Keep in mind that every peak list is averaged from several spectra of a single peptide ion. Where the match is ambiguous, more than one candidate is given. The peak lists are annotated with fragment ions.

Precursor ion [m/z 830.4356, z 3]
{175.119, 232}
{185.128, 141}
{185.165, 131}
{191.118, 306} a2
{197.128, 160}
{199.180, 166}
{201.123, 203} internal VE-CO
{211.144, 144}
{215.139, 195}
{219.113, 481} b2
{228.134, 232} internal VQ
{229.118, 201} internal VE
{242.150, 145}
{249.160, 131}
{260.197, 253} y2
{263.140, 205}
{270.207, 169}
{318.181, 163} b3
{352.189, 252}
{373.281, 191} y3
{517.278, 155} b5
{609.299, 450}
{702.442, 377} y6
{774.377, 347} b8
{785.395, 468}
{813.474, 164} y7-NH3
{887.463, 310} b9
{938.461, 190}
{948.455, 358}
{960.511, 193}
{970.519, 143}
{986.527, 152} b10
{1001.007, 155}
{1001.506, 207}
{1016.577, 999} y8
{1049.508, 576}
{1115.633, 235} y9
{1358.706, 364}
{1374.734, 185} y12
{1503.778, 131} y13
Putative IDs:
1. AFVQAGAEIVEGN[+0.9840]SVWQSEIILK	very high, 99%
PTMs: deamidation on N13 | Elemental formula: C113H177N27O36 | Monoisotopic mass: 2488.2850 Da | Matched intensity: 50% | Organism: Escherichia coli

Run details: Sampled organism(s): Escherichia coli. Method used for fragmentation: HCD.